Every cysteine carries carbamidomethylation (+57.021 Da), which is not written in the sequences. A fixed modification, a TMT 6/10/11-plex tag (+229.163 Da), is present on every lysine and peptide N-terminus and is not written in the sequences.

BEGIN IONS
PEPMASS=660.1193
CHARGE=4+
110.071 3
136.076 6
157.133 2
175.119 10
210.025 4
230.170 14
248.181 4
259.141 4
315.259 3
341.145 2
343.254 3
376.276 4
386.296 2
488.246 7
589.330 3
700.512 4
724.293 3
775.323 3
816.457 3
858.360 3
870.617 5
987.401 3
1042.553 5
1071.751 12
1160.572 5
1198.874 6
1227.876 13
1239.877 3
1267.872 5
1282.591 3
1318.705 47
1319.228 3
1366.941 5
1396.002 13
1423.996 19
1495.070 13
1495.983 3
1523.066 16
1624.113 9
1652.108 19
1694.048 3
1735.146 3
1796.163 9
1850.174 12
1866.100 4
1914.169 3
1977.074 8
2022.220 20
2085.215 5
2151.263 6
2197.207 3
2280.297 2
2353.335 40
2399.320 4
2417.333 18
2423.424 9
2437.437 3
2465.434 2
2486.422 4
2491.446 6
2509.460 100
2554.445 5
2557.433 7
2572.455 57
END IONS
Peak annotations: 175.119 is y1 +R, 724.293 is y6, 343.254 is b1 +I, 700.512 is b2 +K, 870.617 is b4 +VA, 1227.876 is b5 +K, 1423.996 is b7 +PV, 1523.066 is b8 +V, 1652.108 is b9 +E, 1914.169 is b11 +M(+15.99)D, 259.141 is y2-NH3, 488.246 is y4-CH4SO, 775.323 is y7-CH4SO, 1735.146 is b10-CH4SO, 1850.174 is b11-CH4SO, 2022.220 is b13-CH4SO, 2151.263 is b14-CH4SO, 315.259 is a1, 1396.002 is a7, 1495.070 is a8, 1624.113 is a9, 1319.228 is parent++, 230.170 is whole tag
Peptide candidates:
#1 IKVAKPVVEM(+15.99)DGDEM(+15.99)TR: 0.99
Calculated monoisotopic mass: 2636.4486 Da
Precursor mass error: -0.2 ppm
Matched intensity: 32%
Protein match: Isocitrate dehydrogenase [NADP], mitochondrial (IDH2, P48735)
Protein positions: 44-60
Protein's organism: Homo sapiens
Observed mass: 2636.448 Da

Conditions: The sample derives from Homo sapiens. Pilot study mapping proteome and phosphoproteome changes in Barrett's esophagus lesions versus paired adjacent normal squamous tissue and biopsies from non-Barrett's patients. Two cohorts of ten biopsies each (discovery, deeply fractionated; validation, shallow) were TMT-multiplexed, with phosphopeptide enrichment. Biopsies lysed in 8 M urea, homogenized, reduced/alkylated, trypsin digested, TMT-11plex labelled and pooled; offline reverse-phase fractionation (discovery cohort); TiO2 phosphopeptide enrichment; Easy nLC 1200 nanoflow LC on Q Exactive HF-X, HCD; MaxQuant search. Conditions of this sample: material: esophageal biopsy; multiplexed: Barrett's esophagus, paired adjacent normal and non-Barrett's control biopsies. Peptides were generated by digestion with trypsin. The instrument was Q Exactive HF-X. Multiply charged fragments may be listed at their singly charged m/z, since the data were charge-deconvoluted.